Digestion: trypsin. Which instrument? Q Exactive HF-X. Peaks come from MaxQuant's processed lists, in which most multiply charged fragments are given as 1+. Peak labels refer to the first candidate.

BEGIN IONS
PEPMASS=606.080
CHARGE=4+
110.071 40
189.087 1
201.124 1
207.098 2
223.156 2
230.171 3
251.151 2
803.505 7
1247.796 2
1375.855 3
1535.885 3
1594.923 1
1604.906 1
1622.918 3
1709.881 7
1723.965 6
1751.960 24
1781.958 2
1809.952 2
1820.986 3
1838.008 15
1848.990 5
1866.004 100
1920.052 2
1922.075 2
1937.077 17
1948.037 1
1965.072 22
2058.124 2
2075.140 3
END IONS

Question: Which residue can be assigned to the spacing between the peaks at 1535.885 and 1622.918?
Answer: Observed difference: 87.033. Matching residue: serine (S). Residue mass: 87.032.

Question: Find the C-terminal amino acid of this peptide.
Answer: T, that is, threonine.

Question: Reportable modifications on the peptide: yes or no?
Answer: Yes - a TMT 6/10/11-plex tag on the N-terminus, a TMT 6/10/11-plex tag on K2, a TMT 6/10/11-plex tag on K5 and carbamidomethylation on C7.

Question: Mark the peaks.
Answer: {"207.098": "y2+ +ST", "803.505": "b3+ +[TMT6plex]-TK[TMT6plex]D", "1247.796": "b5+ +SK[TMT6plex]", "1375.855": "b6+ +Q", "1535.885": "b7+ +C[Carbamidomethyl]", "1622.918": "b8+ +S", "1751.960": "b9+ +E", "1866.004": "b10+ +N", "1965.072": "b11+ +V", "189.087": "y2-H2O+", "1604.906": "b8-H2O+", "1848.990": "b10-NH3+", "1948.037": "b11-NH3+", "1594.923": "a8+", "1723.965": "a9+", "1838.008": "a10+", "1937.077": "a11+", "201.124": "internal IS", "223.156": "internal HI-CO", "251.151": "internal HI", "110.071": "immonium H", "230.171": "tag ion"}

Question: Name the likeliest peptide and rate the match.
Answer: [TMT6plex]-TK[TMT6plex]DSK[TMT6plex]QC[Carbamidomethyl]SENVHIST
Estimated probability: 99%

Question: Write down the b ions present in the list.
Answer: b3, b5, b6, b7, b8, b9, b10 and b11.

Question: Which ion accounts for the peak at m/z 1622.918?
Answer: Ion: b8+. m/z: 1622.918. Corresponds to the first 8 residues (TKDSKQCS), charge 1+.

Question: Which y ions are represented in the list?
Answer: y2.